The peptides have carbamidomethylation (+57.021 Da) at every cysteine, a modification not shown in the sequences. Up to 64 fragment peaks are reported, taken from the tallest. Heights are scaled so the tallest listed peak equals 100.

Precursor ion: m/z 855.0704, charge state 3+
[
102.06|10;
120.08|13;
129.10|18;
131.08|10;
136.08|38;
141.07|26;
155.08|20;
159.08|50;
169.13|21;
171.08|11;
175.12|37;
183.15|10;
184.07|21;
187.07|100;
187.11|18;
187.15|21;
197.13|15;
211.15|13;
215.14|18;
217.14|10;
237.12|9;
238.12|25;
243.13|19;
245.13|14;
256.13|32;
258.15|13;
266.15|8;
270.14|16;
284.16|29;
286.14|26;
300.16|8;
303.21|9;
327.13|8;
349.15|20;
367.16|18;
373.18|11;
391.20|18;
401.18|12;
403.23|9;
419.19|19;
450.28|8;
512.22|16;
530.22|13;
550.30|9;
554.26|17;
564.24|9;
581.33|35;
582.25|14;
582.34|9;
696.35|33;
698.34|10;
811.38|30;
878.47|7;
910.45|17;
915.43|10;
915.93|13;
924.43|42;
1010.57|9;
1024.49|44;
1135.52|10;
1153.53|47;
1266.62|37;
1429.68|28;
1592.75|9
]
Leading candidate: GEVSTLEPGTYYLENVDDMFKR
Estimated probability: 99%
Mods: none
Molecular formula: C113H171N27O39S
Calculated mass: 2562.1948 Da
Error: -2.1 ppm
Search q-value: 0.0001
Protein: Hydroxymethylglutaryl-CoA synthase (NCU03922, Q1K5Z3)
Position in protein: 427-448
Order taken from the database: G1-E2, S4-E7, P8-T10
What each peak is:
[
102.06|10 Imm-E;
120.08|13 Imm-F;
129.10|18 n/a;
131.08|10 n/a;
136.08|38 Imm-Y;
141.07|26 n/a;
155.08|20 internal PG;
159.08|50 a2;
169.13|21 n/a;
171.08|11 n/a;
175.12|37 y1;
183.15|10 n/a;
184.07|21 n/a;
187.07|100 b2;
187.11|18 internal VS;
187.15|21 internal TL-28;
197.13|15 internal TL-18;
211.15|13 n/a;
215.14|18 internal TL;
217.14|10 n/a;
237.12|9 n/a;
238.12|25 internal PGT-18;
243.13|19 internal LE;
245.13|14 n/a;
256.13|32 internal PGT;
258.15|13 a3;
266.15|8 n/a;
270.14|16 n/a;
284.16|29 n/a;
286.14|26 b3;
300.16|8 n/a;
303.21|9 y2;
327.13|8 internal YY;
349.15|20 n/a;
367.16|18 n/a;
373.18|11 n/a;
391.20|18 n/a;
401.18|12 n/a;
403.23|9 n/a;
419.19|19 internal PGTY;
450.28|8 y3;
512.22|16 n/a;
530.22|13 n/a;
550.30|9 n/a;
554.26|17 n/a;
564.24|9 n/a;
581.33|35 y4;
582.25|14 n/a;
582.34|9 n/a;
696.35|33 y5;
698.34|10 b7-18;
811.38|30 y6;
878.47|7 n/a;
910.45|17 y7;
915.43|10 y15-18^2;
915.93|13 y15-17^2;
924.43|42 y15^2;
1010.57|9 n/a;
1024.49|44 y8;
1135.52|10 y9-18;
1153.53|47 y9;
1266.62|37 y10;
1429.68|28 y11;
1592.75|9 y12
]

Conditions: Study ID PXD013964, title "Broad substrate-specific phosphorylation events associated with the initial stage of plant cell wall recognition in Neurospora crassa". This sample is of Neurospora crassa origin. Sample conditions: strain: FGSC 2489; genotype: wild type; medium: Vogel's salts, pre-grown on 2% sucrose; treatment: D-xylose; dose: 2 mM; time: 2 minute. The digest was prepared with trypsin. What were the spectra measured on? Q Exactive.